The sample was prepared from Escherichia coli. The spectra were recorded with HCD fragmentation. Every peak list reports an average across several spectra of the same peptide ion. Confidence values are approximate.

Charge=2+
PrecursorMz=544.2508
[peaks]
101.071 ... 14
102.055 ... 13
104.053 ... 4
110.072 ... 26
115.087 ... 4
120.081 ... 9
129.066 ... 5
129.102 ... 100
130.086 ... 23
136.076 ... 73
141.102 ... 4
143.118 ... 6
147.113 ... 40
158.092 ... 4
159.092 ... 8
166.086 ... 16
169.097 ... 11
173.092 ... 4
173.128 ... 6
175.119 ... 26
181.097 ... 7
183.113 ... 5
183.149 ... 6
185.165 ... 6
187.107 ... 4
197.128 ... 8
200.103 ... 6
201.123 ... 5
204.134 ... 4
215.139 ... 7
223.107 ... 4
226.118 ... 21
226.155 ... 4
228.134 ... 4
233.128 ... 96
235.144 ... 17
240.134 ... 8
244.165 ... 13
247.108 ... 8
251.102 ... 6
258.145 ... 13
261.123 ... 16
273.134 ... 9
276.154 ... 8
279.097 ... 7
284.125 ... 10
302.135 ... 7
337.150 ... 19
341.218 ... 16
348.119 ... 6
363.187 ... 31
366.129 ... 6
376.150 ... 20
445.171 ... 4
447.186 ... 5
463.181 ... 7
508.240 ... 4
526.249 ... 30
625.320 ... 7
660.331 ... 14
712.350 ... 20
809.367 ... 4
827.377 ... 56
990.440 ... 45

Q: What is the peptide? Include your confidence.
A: PYDSVYSEK - 99%

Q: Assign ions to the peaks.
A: 147.113 y1, 276.154 y2, 363.187 y3, 526.249 y4, 625.320 y5, 712.350 y6, 827.377 y7, 990.440 y8, 261.123 b2, 376.150 b3, 463.181 b4, 129.102 y1-H2O, 130.086 y1-NH3, 258.145 y2-H2O, 508.240 y4-H2O, 809.367 y7-H2O, 445.171 b4-H2O, 233.128 a2, 169.097 internal SV-H2O, 187.107 internal SV, 223.107 internal YS-CO, 251.102 internal YS, 279.097 internal YD, 284.125 internal DSV-H2O, 302.135 internal DSV, 348.119 internal YDS-H2O, 366.129 internal YDS, 102.055 Imm-E, 136.076 Imm-Y

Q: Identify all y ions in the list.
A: y1, y2, y3, y4, y5, y6, y7 and y8.